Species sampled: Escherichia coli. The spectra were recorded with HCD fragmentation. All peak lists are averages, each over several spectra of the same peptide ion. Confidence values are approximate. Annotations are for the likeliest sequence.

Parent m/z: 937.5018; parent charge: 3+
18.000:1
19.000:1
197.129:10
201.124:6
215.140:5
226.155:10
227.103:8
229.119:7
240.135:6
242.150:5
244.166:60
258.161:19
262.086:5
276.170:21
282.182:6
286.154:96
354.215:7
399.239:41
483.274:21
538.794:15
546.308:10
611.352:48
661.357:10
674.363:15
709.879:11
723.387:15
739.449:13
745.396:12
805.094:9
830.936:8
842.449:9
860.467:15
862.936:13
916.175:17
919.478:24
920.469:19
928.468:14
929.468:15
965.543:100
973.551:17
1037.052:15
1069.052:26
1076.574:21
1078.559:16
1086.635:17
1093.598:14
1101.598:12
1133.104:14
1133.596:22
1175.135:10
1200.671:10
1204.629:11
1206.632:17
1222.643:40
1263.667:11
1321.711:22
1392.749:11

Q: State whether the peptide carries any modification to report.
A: Yes, modified as follows: oxidation on M12.

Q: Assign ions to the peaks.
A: 244.166 -> y2 | 611.352 -> y6 | 739.449 -> y7 | 965.543 -> y9 | 483.274 -> y9++ | 1093.598 -> y10 | 1222.643 -> y11 | 1321.711 -> y12 | 661.357 -> y12++ | 1392.749 -> y13 | 862.936 -> y17++ | 919.478 -> y18++ | 1069.052 -> y21++ | 1133.104 -> y22++ | 1206.632 -> y23++ | 286.154 -> b2 | 399.239 -> b3 | 546.308 -> b4 | 860.467 -> b7 | 973.551 -> b8 | 1086.635 -> b9 | 1200.671 -> b11 | 674.363 -> b12++ | 709.879 -> b13++ | 745.396 -> b14++ | 226.155 -> y2-H2O | 354.215 -> y3-H2O | 1076.574 -> y10-NH3 | 538.794 -> y10-NH3++ | 1204.629 -> y11-H2O | 723.387 -> y14-H2O++ | 830.936 -> y17-CH4SO++ | 1037.052 -> y21-CH4SO++ | 842.449 -> b7-H2O | 258.161 -> a2 | 916.175 -> p-CH4SO+++ | 201.124 -> internal VE-CO | 227.103 -> internal PE | 229.119 -> internal VE | 240.135 -> internal PAA | 242.150 -> internal AAV | 262.086 -> internal GGM[+15.9949] | 276.170 -> internal FK | 1133.596 -> y22++ isotope

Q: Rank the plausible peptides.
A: VWIFKGEILGGM[+15.9949]AAVEQPEKPAAQPK - near certain, 99%

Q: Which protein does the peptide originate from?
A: Small ribosomal subunit protein uS3 (rpsC, P0A7V3), residues 200 to 225.

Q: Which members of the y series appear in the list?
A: y2, y6, y7, y9, y10, y11, y12, y13, y17, y18, y21, y22 and y23.